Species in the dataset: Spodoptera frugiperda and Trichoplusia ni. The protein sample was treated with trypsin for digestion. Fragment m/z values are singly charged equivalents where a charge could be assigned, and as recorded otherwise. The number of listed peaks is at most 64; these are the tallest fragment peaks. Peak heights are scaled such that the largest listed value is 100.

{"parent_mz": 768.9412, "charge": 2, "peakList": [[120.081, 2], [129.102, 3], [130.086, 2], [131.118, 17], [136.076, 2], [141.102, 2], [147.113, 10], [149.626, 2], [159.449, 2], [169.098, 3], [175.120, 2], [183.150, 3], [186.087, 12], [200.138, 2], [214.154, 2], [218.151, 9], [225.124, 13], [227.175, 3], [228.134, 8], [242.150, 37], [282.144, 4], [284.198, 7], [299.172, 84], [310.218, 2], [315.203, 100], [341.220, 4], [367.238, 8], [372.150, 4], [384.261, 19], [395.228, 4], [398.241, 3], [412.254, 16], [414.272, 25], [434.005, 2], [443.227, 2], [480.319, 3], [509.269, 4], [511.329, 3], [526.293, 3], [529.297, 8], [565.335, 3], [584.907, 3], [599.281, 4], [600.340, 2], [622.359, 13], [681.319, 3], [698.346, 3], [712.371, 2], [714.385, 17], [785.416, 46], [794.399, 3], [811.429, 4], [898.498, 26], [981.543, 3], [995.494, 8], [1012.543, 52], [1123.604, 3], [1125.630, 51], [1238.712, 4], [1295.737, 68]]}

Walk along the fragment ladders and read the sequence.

Precursor m/z 768.9412, charge 2+, neutral mass 1535.868 Da.

y ions, from the C-terminus, starting at water plus a proton (19.018):
y1 147.113: +128.095 = K
y2 218.151: +71.038 = A
y3 315.203: +97.052 = P
y4 414.272: +99.069 = V
y5 529.297: +115.025 = D
y6 600.340: +71.043 = A
y7 714.385: +114.045 = N
y8 785.416: +71.031 = A
y9 898.498: +113.082 = L/I
y10 1012.543: +114.045 = N
y11 1125.630: +113.087 = L/I
y12 1238.712: +113.082 = L/I
y13 1295.737: +57.025 = G
From the last y ion to the whole peptide (MH+): 241.14 = a gap, perhaps L/I + Q

b series, read from the N-terminus, starting from a proton (1.007):
b2 242.150: +241.143 = a gap, perhaps L/I + Q
b3 299.172: +57.022 = G
b4 412.254: +113.082 = L/I
b ion 1123.604: +711.350 = a gap, left open

Putting the steps together: (241.143 Da)GLLNLANADVPAK. This is not a full sequence. Any L could be I.

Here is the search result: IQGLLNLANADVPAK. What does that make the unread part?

241.143: IQ, 241.143 by calculation
Peptide mass: 1535.867 Da (calculated).

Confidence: secure, 99%
Labelled peaks:
147.113 y1
218.151 y2
315.203 y3
414.272 y4
529.297 y5
600.340 y6
714.385 y7
785.416 y8
898.498 y9
1012.543 y10
1125.630 y11
1238.712 y12
1295.737 y13
242.150 b2
299.172 b3
412.254 b4
1123.604 b11
129.102 y1-H2O
130.086 y1-NH3
200.138 y2-H2O
225.124 b2-NH3
282.144 b3-NH3
395.228 b4-NH3
622.359 b6-NH3
214.154 a2
384.261 a4
141.102 int(PA-CO)
169.098 int(PA)
186.087 int(QG)
227.175 int(LL)
228.134 int(LN)
284.198 int(GLL)
341.220 int(LLN)
372.150 int(ANAD)
398.241 int(GLLN)